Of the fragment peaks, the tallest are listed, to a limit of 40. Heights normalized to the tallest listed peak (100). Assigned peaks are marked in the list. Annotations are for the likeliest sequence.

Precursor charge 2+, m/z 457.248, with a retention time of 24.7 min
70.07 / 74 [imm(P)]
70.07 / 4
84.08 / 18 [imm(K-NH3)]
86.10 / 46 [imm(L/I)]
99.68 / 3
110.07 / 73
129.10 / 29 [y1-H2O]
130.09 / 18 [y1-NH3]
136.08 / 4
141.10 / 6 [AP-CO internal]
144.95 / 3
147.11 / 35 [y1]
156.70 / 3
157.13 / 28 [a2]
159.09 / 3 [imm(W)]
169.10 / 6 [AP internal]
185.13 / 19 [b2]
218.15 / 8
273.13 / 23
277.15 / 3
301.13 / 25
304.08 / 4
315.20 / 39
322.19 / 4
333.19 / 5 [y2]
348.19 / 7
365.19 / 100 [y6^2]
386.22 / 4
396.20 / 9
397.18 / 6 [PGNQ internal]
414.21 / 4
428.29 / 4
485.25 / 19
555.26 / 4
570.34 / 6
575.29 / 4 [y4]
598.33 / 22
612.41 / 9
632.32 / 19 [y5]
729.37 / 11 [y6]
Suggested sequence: LAPGNQWK [98%]
Modifications: none
Elemental formula: C42H64N12O11
Calculated mass: 912.4818 Da
Backbone bonds with an ion: 5 of 7
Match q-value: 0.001
Order not shown by the fragments: L1-A2, N5-Q6
Probably co-isolated: HYLALPAK (2+, m/z 456.77): y2 at 218.15 | b2 at 301.13 | y3 at 315.20 | b3 at 414.21 | y4 at 428.29 | b4 at 485.25 | b5 at 598.33 | y6 at 612.41

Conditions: Derived from Maribacter sp. MAR_2009_72. Sample conditions: strain: MAR_2009_72 (DSM 29384); material: cells; medium: HaHa_100V with 0.3 g/L casamino acids; treatment: galactose; dose: 2 g/L; time: harvest at OD600 0.25. The digesting enzyme was trypsin. Fragment spectra were generated by HCD and measured on Q Exactive HF.